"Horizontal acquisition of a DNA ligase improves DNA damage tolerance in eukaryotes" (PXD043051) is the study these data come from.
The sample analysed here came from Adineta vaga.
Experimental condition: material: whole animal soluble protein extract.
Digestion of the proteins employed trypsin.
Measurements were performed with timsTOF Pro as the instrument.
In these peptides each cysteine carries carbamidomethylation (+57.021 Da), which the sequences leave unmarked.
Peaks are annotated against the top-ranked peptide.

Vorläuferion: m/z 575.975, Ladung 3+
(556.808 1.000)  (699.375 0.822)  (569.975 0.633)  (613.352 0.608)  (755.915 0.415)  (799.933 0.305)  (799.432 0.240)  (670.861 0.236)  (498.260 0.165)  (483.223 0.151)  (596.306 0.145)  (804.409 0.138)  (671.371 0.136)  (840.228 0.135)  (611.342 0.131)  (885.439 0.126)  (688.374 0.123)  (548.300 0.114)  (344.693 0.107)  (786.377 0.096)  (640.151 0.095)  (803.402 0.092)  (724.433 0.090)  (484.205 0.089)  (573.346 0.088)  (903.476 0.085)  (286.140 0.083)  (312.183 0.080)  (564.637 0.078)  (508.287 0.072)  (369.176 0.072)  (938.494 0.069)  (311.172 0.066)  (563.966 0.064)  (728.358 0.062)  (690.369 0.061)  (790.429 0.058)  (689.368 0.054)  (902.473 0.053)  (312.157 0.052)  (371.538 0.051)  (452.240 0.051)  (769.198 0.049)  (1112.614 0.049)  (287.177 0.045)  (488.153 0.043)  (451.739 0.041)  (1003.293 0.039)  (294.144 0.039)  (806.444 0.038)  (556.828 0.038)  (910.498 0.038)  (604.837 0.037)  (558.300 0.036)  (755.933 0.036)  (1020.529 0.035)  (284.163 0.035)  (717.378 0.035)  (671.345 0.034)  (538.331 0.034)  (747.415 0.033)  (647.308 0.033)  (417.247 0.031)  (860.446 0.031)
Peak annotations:
mz,ion
573.346,y4
287.177,y4 2+
688.374,y5 +D
344.693,y5 2+
803.402,y6 +D
902.473,y7 +V
451.739,y7 2+
508.287,y8 2+ +I
1112.614,y9 +P
556.808,y9 2+
613.352,y10 2+ +L
670.861,y11 2+ +D
699.375,y12 2+ +G
755.915,y13 2+ +L
799.432,y14 2+ +S
671.345,y5-NH3
786.377,y6-NH3
885.439,y7-NH3
548.300,y9-NH3 2+
604.837,y10-NH3 2+
690.369,y12-H2O 2+
790.429,y14-H2O 2+
311.172,b3-H2O
312.157,b3-NH3
369.176,b4-NH3
483.223,b5-H2O
484.205,b5-NH3
596.306,b6-H2O
806.444,b8-H2O
1020.529,b10-H2O
569.975,p-H2O 3+
286.140,int. LGD
799.933,y14 2+ 13C
Sequences that fit:
1. QSLGDLPIVDDEIRR 99%
PTMs: none
Calculated monoisotopic mass: 1724.9057 Da
Intensity explained: 75%
Backbone bonds with an ion: 11 of 14
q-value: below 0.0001
Precursor neutral mass: 1724.903 Da